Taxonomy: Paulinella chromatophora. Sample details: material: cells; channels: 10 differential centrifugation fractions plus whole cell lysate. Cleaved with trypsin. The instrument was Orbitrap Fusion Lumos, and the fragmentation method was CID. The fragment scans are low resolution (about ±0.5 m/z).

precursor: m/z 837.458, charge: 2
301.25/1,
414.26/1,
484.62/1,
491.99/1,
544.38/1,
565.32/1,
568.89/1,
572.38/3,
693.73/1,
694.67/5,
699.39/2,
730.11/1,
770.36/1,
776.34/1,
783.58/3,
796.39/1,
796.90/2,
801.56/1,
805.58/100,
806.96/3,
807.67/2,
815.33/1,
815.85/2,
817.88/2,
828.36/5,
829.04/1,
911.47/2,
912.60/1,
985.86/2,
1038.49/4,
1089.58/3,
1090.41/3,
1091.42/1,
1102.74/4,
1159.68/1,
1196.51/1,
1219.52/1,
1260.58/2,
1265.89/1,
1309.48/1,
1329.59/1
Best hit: [+229.1629]-ALGTPLEAM[+15.9949]AEAVR
Probability correct: 0.90
Could also be: none
Modified residues: a TMT 6/10/11-plex tag on the N-terminus and oxidation on M9; Chemical formula: C69[13C]4H125N18[15N]O23S; Calculated mass: 1672.9021 Da; Explained intensity: 7%; Backbone bonds with an ion: 1 of 13; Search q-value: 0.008
Annotation: y10+ at 1102.74, b4+ at 572.38, prec-H2O++ at 828.36